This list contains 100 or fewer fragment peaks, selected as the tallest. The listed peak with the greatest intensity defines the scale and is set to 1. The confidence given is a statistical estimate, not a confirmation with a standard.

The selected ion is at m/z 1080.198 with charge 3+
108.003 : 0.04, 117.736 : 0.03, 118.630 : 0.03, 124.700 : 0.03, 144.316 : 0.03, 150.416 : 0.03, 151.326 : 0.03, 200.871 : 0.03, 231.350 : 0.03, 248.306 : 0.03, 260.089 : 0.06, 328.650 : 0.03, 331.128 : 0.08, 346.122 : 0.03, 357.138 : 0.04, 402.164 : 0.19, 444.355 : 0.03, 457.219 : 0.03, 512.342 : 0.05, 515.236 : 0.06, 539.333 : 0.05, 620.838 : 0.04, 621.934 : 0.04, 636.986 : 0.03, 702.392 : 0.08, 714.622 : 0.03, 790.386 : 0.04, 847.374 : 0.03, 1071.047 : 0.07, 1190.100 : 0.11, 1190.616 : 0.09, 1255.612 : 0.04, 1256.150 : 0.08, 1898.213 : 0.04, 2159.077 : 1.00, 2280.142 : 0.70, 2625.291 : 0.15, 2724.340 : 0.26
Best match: SGDAAIVDMVPGK(+229.16)PMC(+71.04)VESFSDYPPLGR, probability 90%
Explained intensity: 48%
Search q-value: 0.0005
From protein: Elongation factor 1-alpha 1 (Eef1a1, P10126)
Position in protein: 396-423
Organism: Mus musculus
Order not fixed by the main ion series: S1-D3, P11-D22, P24-R28
What each peak is: {"260.09": "b3", "331.13": "b4", "402.16": "b5", "512.34": "int(PGK(+229.16))", "515.24": "b6", "539.33": "y5", "702.39": "y6", "1190.10": "y19++", "1255.61": "y20++", "2280.14": "y18", "2625.29": "y21", "2724.34": "y22"}

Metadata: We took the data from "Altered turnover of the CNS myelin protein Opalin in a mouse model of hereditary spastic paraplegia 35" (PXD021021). The sample comes from Mus musculus. The study asks how loss of fatty acid 2-hydroxylase (FA2H), the cause of spastic paraplegia 35, changes the protein make-up of central nervous system myelin. Brain myelin from wild-type and FA2H knockout mice aged 6, 13 and 17 months was compared by TMT-labelled quantitative proteomics. Recorded for this sample: material: brain myelin; mixed conditions: wild type and FA2H knockout at 6, 13 and 17 months. Peptides were produced with trypsin as the protease. Instrument | LTQ Orbitrap Velos. Note that fragments of known charge are reported as if singly charged.